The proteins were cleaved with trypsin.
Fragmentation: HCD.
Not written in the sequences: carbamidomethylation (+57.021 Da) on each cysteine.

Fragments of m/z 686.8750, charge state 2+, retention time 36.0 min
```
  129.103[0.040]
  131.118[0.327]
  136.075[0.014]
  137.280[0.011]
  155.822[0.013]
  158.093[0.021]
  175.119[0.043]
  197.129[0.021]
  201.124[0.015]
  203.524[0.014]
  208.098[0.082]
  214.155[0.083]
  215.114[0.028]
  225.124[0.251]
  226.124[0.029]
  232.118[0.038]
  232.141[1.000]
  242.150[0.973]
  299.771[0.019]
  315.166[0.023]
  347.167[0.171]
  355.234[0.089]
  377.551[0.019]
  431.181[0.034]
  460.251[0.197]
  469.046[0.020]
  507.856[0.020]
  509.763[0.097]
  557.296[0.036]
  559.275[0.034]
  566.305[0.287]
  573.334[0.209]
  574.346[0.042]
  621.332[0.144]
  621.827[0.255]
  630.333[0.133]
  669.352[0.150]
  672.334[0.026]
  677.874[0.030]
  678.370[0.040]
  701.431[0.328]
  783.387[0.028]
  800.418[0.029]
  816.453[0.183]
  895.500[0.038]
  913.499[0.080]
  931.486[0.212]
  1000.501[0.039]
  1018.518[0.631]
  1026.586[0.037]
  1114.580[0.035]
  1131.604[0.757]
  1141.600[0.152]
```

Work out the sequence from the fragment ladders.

Neutral precursor mass: 1371.735 Da, from m/z 686.8750 at charge 2+.

Starting from water plus a proton (19.018), the y series reads from the C-terminus:
y1 175.119: +156.101 = R
y2 232.141: +57.022 = G
y3 347.167: +115.026 = D
y4 460.251: +113.084 = L/I
y5 573.334: +113.083 = L/I
y6 701.431: +128.097 = K
y7 816.453: +115.022 = D
y8 931.486: +115.033 = D
y9 1018.518: +87.032 = S
y10 1131.604: +113.086 = L/I
MH+ exceeds the last y ion by 241.14, corresponding to a gap consistent with L/I + Q

b series, N-terminal end first, starting from the mass of a proton (1.007):
b2 242.150: +241.143 = a gap consistent with L/I + Q
b3 355.234: +113.084 = L/I
b5 557.296: +202.062 = a gap consistent with A + M, or D + S
b7 800.418: +243.122 = a gap consistent with D + K, or R + S
b8 913.499: +113.081 = L/I
b9 1026.586: +113.087 = L/I
b10 1141.600: +115.014 = D
Taking water and the last b ion from MH+ leaves 213.13 = a gap consistent with G + R

Combined: [241.143 Da]LSDDKLLDGR. These steps give only the mass of each gap. Mass does not tell L from I, so L stands for either.

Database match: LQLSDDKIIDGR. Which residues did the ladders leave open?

The gap of 241.143 is LQ, calculated 241.143.
Total: 1371.736 Da calculated, 1371.735 Da from the precursor.

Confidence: high
Fragment matches:
- 175.12: y1+ +R
- 232.14: y2+ +G
- 347.17: y3+ +D
- 460.25: y4+ +I
- 573.33: y5+ +I
- 701.43: y6+ +K
- 816.45: y7+ +D
- 931.49: y8+ +D
- 1018.52: y9+ +S
- 509.76: y9++
- 1131.60: y10+ +L
- 566.31: y10++
- 630.33: y11++ +Q
- 242.15: b2+ +LQ
- 355.23: b3+ +L
- 557.30: b5+ +SD
- 800.42: b7+ +DK
- 913.50: b8+ +I
- 1026.59: b9+ +I
- 1141.60: b10+ +D
- 158.09: y1-NH3+
- 215.11: y2-NH3+
- 1000.50: y9-H2O+
- 1114.58: y10-NH3+
- 621.33: y11-H2O++
- 621.83: y11-NH3++
- 225.12: b2-NH3+
- 783.39: b7-NH3+
- 895.50: b8-H2O+
- 214.16: a2+
- 677.87: parent-H2O++
- 678.37: parent-NH3++
- 201.12: internal-LS
- 431.18: internal-LSDD